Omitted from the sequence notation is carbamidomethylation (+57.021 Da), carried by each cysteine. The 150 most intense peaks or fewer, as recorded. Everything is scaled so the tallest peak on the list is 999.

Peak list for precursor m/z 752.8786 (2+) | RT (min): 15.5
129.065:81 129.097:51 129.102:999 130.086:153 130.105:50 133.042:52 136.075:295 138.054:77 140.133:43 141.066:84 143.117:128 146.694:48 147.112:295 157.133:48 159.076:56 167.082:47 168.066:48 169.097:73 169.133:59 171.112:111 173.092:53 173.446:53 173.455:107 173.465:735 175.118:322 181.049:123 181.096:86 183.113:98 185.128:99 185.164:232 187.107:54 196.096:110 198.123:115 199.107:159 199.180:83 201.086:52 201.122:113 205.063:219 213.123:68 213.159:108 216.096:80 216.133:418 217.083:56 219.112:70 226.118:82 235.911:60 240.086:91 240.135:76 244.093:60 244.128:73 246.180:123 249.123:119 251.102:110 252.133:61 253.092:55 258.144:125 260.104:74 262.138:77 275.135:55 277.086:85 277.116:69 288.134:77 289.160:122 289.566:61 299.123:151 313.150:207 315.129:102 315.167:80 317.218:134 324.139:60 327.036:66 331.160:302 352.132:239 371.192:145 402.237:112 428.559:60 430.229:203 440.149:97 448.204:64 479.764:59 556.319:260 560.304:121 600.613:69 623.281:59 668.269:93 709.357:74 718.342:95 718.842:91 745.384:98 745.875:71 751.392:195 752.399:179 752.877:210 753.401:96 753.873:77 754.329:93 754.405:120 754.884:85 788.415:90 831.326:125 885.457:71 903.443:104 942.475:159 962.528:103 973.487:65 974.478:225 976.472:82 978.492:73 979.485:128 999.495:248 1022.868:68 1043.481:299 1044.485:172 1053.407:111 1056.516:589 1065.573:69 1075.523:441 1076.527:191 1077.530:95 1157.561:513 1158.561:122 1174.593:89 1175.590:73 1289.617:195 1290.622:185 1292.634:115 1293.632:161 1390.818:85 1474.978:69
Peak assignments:
y(1)-H2O 129.10
y(1)-NH3 130.09
y(1)-H2O isotope 130.11
y(1) 147.11
b(2)-H2O 198.12
b(2)-NH3 199.11
b(2) 216.13
y(2) 246.18
b(3)-H2O 313.15
int NEA 315.13
y(3) 317.22
b(3) 331.16
a(4) 402.24
b(4) 430.23
y(5) 560.30
y(13)++ 709.36
precursor++ 752.88
y(7) 788.42
y(8) 903.44
y(9) 974.48
y(10) 1075.52
y(10) isotope 1076.53
y(10) 2nd isotope 1077.53
y(11)-NH3 1157.56
y(11)-NH3 isotope 1158.56
y(11) 1174.59
y(11) isotope 1175.59
y(12) 1289.62
y(12) isotope 1290.62
Putative peptide: SKDVTADEVNEAVK (confidence 0.99)
PTMs: none
Monoisotopic mass: 1503.7417 Da
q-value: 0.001
Neutral mass: 1503.743 Da
Residues the ladder does not order: E8-V9, N10-E11

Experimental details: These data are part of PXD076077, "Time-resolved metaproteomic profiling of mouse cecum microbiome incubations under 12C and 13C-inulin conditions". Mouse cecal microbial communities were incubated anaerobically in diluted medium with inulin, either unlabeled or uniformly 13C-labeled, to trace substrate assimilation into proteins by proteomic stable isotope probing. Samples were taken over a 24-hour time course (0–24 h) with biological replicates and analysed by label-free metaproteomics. Digestion of the proteins employed trypsin. Instrument: Orbitrap Fusion, HCD.